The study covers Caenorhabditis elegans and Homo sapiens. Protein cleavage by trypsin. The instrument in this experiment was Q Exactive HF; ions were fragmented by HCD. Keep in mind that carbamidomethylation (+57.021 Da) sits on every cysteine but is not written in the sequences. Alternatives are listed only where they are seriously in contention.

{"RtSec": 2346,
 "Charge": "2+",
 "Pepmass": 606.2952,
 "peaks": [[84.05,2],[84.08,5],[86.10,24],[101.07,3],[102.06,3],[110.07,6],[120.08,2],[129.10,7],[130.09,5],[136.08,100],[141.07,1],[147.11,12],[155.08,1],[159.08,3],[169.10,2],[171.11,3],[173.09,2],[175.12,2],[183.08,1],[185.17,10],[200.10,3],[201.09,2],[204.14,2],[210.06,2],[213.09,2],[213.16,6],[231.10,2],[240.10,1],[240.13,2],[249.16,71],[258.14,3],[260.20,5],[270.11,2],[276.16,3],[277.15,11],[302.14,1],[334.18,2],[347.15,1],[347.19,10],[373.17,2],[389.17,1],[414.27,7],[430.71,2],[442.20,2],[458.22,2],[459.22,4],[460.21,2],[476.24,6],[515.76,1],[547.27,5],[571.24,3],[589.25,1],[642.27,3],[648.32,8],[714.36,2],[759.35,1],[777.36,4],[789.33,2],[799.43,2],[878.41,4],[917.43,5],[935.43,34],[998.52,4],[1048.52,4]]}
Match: YLGTETAEAEK (near certain, 99%)
Modified residues: none
Molecular formula: C52H82N12O21
Calculated mass: 1210.5717 Da
Precursor error: +3.4 ppm
Intensity explained: 82%
Bond coverage: 10 of 10
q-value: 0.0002
Protein: ZZ-type domain-containing protein (sqst-1, Q22436)
Protein positions: 396-406
Species: Caenorhabditis elegans
Measured neutral mass: 1210.576 Da
Order taken from the database: none
Matched peaks:
ion	m/z
y1	147.11
y2	276.16
y3	347.19
y4	476.24
y5	547.27
y6	648.32
y7	777.36
y8	878.41
y9	935.43
y10	1048.52
b2	277.15
b3	334.18
y1-H2O	129.10
y1-NH3	130.09
y2-H2O	258.14
y4-H2O	458.22
y7-H2O	759.35
y8-H2O++	430.71
y9-H2O	917.43
y10-H2O++	515.76
a2	249.16
internal GT-H2O	141.07
internal TA-H2O	155.08
internal GT	159.08
internal LG	171.11
internal TA	173.09
internal AE-H2O	183.08
internal AE	201.09
internal TE-H2O	213.09
internal TE	231.10
internal ETA	302.14
internal TAEA	373.17
internal GTET	389.17
E-H2O immonium	84.05
K-NH3 immonium	84.08
L/I immonium	86.10
E immonium	102.06
Y immonium	136.08